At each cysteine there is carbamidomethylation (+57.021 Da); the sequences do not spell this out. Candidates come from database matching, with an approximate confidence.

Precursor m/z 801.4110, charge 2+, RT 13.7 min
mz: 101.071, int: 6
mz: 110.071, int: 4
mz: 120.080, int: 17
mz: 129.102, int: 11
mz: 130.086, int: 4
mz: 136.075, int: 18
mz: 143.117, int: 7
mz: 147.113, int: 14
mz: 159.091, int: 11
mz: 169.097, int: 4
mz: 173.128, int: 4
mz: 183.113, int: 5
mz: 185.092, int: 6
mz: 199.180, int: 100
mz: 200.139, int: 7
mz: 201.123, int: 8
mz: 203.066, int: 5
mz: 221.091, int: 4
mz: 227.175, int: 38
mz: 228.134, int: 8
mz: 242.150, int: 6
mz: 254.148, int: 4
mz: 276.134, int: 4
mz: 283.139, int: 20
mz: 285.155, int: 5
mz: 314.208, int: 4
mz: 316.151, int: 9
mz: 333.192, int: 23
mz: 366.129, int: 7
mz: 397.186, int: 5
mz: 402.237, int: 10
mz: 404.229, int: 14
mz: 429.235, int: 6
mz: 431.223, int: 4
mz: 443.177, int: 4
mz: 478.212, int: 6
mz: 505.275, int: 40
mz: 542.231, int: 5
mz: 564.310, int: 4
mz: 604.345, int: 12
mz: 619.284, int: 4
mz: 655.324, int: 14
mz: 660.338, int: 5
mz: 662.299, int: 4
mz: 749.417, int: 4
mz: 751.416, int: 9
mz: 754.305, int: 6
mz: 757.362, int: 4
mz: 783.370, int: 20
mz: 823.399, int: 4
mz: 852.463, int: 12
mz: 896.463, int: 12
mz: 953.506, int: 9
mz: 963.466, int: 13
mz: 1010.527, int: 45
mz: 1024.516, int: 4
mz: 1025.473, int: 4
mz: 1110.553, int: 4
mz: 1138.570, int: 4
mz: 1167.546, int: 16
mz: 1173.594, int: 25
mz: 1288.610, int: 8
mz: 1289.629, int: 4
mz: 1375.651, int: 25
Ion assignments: y1 = 147.113; y2 = 333.192; y3 = 404.229; y4 = 505.275; y5 = 604.345; y6 = 751.416; y7 = 852.463; y8 = 953.506; y9 = 1010.527; y10 = 1173.594; y11 = 1288.610; y12 = 1375.651; b2 = 227.175; b3 = 314.208; b4 = 429.235; y1-H2O = 129.102; y1-NH3 = 130.086; a2 = 199.180; internal LS-CO = 173.128; internal LS-H2O = 183.113; internal LS = 201.123; internal SD = 203.066; internal YG = 221.091; internal LSD = 316.151; internal SDY = 366.129; F immonium = 120.080; Y immonium = 136.075; W immonium = 159.091
Leading candidate: ILSDYGTTFVTAWK
Confidence: 0.99
Modifications: none; Elemental formula: C76H112N16O22; Explained intensity: 67%; Neutral mass: 1600.807 Da; Order not shown by the fragments: none

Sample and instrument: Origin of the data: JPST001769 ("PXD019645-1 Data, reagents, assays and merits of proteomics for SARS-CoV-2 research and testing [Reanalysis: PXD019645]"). The protease used was trypsin. The data come from Orbitrap Fusion Lumos.